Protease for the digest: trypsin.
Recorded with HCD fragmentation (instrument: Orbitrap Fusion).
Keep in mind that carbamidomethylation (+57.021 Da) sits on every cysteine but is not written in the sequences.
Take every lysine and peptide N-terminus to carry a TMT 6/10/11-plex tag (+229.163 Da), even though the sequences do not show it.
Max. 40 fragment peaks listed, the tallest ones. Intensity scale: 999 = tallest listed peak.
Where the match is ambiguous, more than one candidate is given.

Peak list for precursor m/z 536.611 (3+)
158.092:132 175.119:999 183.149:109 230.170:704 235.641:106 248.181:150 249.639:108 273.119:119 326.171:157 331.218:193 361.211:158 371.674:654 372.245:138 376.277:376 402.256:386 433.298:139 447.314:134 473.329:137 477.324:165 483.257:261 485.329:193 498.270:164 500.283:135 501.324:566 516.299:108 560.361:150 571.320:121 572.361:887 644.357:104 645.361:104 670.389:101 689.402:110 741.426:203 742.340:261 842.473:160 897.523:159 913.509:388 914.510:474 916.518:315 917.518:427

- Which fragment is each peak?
  whole tag 230.170, b4²⁺ 371.674, y6-CH4SO 917.518, y1 376.277, b4 742.340, y2 477.324, b2 498.270, b1 361.211, y3-CH4SO 560.361, y4-CH4SO 689.402, b2²⁺ 249.639

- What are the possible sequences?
  MHEDIEM(ox)TK
P(correct): 0.99

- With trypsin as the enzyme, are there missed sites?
  Zero.